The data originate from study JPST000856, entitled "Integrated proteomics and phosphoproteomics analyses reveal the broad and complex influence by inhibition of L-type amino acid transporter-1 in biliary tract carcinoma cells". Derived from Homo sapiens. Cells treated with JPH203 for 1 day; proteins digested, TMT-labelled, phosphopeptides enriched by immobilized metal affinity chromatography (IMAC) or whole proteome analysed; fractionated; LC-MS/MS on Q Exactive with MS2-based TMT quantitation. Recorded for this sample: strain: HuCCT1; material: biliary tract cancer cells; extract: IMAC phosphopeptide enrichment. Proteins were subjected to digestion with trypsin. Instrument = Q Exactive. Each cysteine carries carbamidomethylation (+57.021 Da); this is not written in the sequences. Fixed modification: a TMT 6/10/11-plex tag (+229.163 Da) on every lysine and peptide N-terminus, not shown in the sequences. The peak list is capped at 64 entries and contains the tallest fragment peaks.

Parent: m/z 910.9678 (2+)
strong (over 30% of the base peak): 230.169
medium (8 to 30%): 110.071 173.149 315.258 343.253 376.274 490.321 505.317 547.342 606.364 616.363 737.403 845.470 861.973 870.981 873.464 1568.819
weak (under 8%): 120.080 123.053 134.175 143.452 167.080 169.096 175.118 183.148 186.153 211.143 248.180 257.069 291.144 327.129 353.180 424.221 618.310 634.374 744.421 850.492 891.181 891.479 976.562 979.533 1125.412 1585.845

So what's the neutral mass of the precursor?
M = (m/z − 1.00728) × 2 = 1819.921 Da.

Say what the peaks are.
376.274 is y1 +K, 505.317 is y2 +E, 606.364 is y3 +T, 737.403 is y4 +M, 850.492 is y5 +I, 979.533 is y6 +E, 343.253 is b1 +L, 490.321 is b2 +F, 547.342 is b3 +G, 616.363 is b4-H3PO4, 744.421 is b5-H3PO4, 873.464 is b6-H3PO4, 315.258 is a1, 861.973 is prec-H3PO4²⁺, 120.080 is Imm-F, 230.169 is whole tag

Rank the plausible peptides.
- LFGS(ph)QEIMTEK - confident

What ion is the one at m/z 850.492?
The ion y5 gives the peak at m/z 850.492; it corresponds to the last 5 residues (IMTEK), charge 1+.

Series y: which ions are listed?
y1, y2, y3, y4, y5 and y6.